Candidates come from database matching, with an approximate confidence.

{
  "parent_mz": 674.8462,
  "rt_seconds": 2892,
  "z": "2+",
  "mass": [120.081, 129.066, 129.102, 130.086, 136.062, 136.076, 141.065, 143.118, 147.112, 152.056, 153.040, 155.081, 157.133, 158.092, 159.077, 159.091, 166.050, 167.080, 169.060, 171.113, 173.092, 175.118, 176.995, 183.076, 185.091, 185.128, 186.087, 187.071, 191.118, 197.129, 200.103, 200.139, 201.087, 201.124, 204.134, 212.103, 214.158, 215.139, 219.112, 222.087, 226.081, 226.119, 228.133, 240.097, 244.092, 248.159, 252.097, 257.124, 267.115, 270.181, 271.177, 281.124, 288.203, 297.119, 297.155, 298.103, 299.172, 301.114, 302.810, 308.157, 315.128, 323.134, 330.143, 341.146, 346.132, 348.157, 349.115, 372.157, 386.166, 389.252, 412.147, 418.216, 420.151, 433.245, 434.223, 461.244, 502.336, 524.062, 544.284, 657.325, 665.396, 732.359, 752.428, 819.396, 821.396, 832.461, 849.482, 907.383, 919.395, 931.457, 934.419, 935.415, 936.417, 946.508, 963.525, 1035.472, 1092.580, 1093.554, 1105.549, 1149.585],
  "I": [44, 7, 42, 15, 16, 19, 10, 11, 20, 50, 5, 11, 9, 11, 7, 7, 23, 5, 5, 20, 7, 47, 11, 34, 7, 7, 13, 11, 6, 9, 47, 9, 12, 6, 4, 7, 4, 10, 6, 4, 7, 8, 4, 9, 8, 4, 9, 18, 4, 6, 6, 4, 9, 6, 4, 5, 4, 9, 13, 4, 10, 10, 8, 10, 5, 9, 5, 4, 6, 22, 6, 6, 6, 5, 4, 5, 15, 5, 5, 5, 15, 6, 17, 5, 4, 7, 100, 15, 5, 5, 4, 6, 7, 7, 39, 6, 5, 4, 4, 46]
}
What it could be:
1) AQGENPSYITLR (0.99)
Elemental formula: C58H93N17O20; Monoisotopic mass: 1347.6783 Da; Share of listed intensity explained: 44%; Cleavages seen: 10 of 11; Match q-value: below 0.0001; Protein: ATP phosphoribosyltransferase (hisG, B4ET04); Location: 86-97; Residues whose order the peaks leave open: A1-Q2
Interpreted peaks: 136.08 [imm(Y)]; 158.09 [y1-NH3]; 175.12 [y1]; 183.08 [b2-NH3]; 200.10 [b2]; 240.10 [b3-NH3]; 257.12 [b3]; 271.18 [y2-NH3]; 288.20 [y2]; 297.12 [int(QGE-H2O)]; 301.11 [int(GEN)]; 315.13 [int(QGE)]; 323.13 [int(ENP-H2O)]; 330.14 [int(PSY-H2O)]; 341.15 [int(ENP)]; 348.16 [int(PSY)]; 386.17 [b4]; 389.25 [y3]; 502.34 [y4]; 665.40 [y5]; 752.43 [y6]; 832.46 [y7-NH3]; 849.48 [y7]; 963.53 [y8]; 1149.59 [y10]

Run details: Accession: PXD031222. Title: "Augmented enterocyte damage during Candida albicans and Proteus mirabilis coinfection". The study's record names Candida albicans and Proteus mirabilis HI4320. Experimental condition: strain: HI4320; medium: KBM cell culture medium; treatment: none (unconditioned medium); time: 5 h. Digestion: trypsin. What were the spectra measured on? Q Exactive HF.